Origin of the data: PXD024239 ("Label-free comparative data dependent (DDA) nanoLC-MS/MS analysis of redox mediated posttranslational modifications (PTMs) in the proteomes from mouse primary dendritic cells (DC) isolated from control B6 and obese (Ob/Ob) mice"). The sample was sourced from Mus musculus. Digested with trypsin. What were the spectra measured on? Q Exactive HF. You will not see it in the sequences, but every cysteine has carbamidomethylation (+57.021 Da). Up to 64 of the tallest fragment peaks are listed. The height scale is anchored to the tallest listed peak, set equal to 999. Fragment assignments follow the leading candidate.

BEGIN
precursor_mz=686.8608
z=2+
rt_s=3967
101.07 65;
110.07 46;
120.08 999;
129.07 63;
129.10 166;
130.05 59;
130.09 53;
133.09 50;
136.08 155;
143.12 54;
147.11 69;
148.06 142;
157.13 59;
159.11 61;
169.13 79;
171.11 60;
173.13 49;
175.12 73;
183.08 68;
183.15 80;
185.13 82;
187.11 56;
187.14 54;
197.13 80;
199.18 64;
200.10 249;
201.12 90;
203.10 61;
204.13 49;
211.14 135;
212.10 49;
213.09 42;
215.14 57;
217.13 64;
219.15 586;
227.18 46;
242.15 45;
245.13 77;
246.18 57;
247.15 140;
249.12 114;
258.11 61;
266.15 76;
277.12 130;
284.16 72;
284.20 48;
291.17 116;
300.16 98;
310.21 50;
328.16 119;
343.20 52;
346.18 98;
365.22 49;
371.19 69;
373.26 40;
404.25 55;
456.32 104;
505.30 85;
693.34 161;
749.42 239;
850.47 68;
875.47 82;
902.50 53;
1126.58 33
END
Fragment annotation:
* 147.11 = y1 +K
* 204.13 = y2 +G
* 291.17 = y3 +S
* 404.25 = y4 +L
* 505.30 = y5 +T
* 749.42 = y7 +PF
* 850.47 = y8 +T
* 1126.58 = y10 +FE
* 247.15 = b2 +FV
* 129.10 = y1-H2O
* 130.09 = y1-NH3
* 187.11 = y2-NH3
* 219.15 = a2
* 328.16 = internal-TPF-H2O
* 346.18 = internal-TPF
* 120.08 = immonium F
Interpretation: FVFETPFTLSGK (prob. 99%)
Formula: C67H97N13O18
Intensity explained: 44%
Backbone bonds with an ion: 8 of 11
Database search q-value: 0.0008
Organism: Mus musculus
Neutral mass: 1371.707 Da
Residues whose order the peaks leave open: F1-V2, F3-E4, P6-F7